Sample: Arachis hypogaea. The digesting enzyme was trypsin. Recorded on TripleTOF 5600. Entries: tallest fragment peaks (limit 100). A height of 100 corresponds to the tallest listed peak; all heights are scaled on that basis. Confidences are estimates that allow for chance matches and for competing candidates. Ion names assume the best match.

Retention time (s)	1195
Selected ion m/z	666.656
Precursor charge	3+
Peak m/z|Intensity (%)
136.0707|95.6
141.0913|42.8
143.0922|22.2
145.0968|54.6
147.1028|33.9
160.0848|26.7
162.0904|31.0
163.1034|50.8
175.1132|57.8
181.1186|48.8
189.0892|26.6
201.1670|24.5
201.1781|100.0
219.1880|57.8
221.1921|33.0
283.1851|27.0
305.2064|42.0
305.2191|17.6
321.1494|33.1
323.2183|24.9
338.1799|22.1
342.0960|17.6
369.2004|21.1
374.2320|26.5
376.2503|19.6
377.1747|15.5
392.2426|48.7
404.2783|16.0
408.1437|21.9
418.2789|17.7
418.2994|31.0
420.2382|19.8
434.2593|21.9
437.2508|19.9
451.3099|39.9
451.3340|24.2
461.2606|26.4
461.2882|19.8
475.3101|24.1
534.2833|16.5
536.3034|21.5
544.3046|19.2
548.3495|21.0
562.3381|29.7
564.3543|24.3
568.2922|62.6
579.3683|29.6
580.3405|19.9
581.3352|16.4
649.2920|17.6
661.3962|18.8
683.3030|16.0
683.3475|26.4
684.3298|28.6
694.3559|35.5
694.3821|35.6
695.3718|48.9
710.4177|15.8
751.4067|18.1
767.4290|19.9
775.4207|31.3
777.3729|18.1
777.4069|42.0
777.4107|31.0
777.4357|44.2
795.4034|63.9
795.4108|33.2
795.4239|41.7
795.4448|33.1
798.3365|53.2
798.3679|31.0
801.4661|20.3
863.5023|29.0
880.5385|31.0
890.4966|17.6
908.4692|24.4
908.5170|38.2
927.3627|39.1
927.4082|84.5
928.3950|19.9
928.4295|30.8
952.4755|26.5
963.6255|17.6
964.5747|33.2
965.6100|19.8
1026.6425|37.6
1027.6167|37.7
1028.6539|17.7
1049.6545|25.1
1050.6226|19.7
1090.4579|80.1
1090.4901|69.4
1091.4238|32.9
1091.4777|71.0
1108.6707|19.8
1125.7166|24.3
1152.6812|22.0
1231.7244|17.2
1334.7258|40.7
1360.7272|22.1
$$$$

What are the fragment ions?
338.1799	y2 +YR
437.2508	y3 +V
568.2922	y4 +M
683.3030	y5 +D
798.3365	y6 +D
1090.4579	y8 +YE
392.2426	b1 +[iTRAQ8plex]-S
694.3559	b4 +STN
795.4108	b5 +T
908.5170	b6 +L
321.1494	y2-17
461.2606	b2-18
777.4069	b5-18
890.4966	b6-18

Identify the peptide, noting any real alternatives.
{"[iTRAQ8plex]-SSTNTLYEDDMVYR": "firm"}

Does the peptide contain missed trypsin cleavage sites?
Zero.

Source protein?
Omega-hydroxypalmitate O-feruloyl transferase (Ahy_B06g084679, A0A444YSI8), residues 224 to 237 (other genes whose proteins hold it: 1).

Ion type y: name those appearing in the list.
y2, y3, y4, y5, y6 and y8.

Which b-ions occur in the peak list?
b1, b4, b5 and b6.